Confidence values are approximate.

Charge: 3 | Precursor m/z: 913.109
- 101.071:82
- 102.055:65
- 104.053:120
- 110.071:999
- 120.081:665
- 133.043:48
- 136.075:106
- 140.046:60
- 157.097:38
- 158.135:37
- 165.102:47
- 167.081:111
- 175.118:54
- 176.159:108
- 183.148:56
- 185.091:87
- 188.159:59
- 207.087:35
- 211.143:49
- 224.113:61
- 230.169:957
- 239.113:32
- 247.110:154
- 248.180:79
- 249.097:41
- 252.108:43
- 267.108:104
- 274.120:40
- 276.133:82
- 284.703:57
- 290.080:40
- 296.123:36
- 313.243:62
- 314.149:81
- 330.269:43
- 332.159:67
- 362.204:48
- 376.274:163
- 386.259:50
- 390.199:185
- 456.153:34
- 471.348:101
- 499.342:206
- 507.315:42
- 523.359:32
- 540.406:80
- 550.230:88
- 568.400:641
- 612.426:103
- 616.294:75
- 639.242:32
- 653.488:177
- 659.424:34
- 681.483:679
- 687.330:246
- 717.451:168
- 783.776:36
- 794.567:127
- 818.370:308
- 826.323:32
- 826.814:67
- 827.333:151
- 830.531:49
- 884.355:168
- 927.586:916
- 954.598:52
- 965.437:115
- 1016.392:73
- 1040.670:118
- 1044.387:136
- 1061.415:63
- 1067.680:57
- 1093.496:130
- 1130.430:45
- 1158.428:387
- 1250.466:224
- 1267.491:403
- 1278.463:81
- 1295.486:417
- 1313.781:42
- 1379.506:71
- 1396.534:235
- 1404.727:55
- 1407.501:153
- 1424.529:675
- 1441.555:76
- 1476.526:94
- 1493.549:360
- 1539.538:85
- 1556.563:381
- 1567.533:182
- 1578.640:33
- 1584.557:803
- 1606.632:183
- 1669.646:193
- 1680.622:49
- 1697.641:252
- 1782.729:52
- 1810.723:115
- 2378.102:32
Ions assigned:
E immonium	102.055
M immonium	104.053
H immonium	110.071
C(cam) immonium	133.043
Y immonium	136.075
int(IP-CO)	183.148
int(IP)	211.143
int(NH-CO)	224.113
whole tag	230.169
int(HE-CO)	239.113
y2	247.110
int(HE-H2O)	249.097
int(NH)	252.108
int(HE)	267.108
int(C(+57.02)L)	274.120
int(EC(+57.02))	290.080
a1	362.204
b1	390.199
int(IK(+229.16))	471.348
b2	550.230
int(PIK(+229.16))	568.400
b8-H2O^2	639.242
int(IPIK(+229.16))	681.483
y4	717.451
b10-H2O^2	783.776
b4	827.333
y5	830.531
b5	884.355
y6	927.586
a6	1016.392
y7	1040.670
b6	1044.387
a7	1130.430
b7	1158.428
a8	1267.491
b8-NH3	1278.463
b8	1295.486
y9	1313.781
a9	1396.534
b9-NH3	1407.501
b9	1424.529
a10	1556.563
b10-NH3	1567.533
b10	1584.557
a11	1669.646
b11-NH3	1680.622
b11	1697.641
a12	1782.729
b12	1810.723
b15	2378.102
Ranking: {"(+229.16)-C(+57.02)C(+57.02)YNGC(+57.02)NHEC(+57.02)LIPIK(+229.16)LPM": 0.99}
Modified residues: a TMT 6/10/11-plex tag on the N-terminus, carbamidomethylation on C1, carbamidomethylation on C2, carbamidomethylation on C6, carbamidomethylation on C10 and a TMT 6/10/11-plex tag on K15
Molecular formula: C111[13C]8H191N29[15N]2O32S5
Calculated monoisotopic mass: 2736.3084 Da
Share of listed intensity explained: 68%
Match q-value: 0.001
Source protein: WAP domain-containing protein (NEMVEDRAFT_v1g113727, A7SCV5)
Protein positions: 93-110
Observed mass: 2736.305 Da
Cleavage: one end was not made by the enzyme

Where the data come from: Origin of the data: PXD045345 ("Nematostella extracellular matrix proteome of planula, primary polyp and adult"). The sample was prepared from Nematostella vectensis. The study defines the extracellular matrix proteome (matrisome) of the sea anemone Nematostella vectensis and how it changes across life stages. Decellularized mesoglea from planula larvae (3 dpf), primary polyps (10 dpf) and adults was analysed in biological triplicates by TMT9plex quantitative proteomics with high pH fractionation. Sample conditions: material: decellularized mesoglea (extracellular matrix). Digestion of the proteins employed trypsin. Source instrument: Q Exactive.